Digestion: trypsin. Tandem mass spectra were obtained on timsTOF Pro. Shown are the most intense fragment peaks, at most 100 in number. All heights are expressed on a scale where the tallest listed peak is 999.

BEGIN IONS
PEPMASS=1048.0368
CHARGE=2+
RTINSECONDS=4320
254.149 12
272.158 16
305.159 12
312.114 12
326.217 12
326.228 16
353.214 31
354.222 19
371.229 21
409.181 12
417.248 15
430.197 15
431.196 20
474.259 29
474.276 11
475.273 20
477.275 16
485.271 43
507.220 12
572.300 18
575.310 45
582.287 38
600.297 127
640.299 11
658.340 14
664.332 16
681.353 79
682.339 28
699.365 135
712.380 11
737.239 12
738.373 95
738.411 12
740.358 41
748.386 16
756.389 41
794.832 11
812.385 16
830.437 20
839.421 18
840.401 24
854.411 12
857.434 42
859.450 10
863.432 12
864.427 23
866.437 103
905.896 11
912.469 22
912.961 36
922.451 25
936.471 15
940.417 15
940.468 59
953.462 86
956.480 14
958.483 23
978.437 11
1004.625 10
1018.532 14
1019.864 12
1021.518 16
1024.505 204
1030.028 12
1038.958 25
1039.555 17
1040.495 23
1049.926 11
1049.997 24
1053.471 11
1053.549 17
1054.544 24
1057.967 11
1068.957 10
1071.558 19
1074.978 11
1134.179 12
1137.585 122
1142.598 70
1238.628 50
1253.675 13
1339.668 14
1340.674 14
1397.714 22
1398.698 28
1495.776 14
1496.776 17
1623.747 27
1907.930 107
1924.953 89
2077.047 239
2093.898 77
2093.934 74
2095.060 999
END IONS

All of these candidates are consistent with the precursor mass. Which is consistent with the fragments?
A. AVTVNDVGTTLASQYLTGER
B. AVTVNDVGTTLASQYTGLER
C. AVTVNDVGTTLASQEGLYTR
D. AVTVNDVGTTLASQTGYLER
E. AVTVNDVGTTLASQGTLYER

Pick B, AVTVNDVGTTLASQYTGLER. Series b and y, matched ions: 22 for A, 24 for B, 21 for C, 22 for D and 22 for E.

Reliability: firm, 99%
Explained peaks:
- precursor, 2095.060
- y9, 1024.505
- b7, 699.365
- b6, 600.297
- y10, 1137.585
- y18-NH3, 1907.930
- y7, 866.437
- y6, 738.373
- y18, 1924.953
- y8, 953.462
- b7-H2O, 681.353
- b12, 1142.598
- b10-H2O, 940.468
- y11, 1238.628
- y5, 575.310
- b5, 485.271
- b9, 857.434
- b8, 756.389
- b6-H2O, 582.287
- b4-H2O, 353.214
- y4, 474.259
- b7-NH3, 682.339
- b11-NH3, 1054.544
- b9-NH3, 840.401
- b10, 958.483
- y17 2+, 912.469
- b4, 371.229
- b11, 1071.558
- b9-H2O, 839.421
- a6, 572.300
- b11-H2O, 1053.549
- y14 13C, 1496.776
- y14 2+, 748.386
- b3, 272.158
- y3, 417.248
- b14-NH3, 1340.674
- y14, 1495.776
- y12, 1339.668
- b3-H2O, 254.149
- y16-NH3 2+, 854.411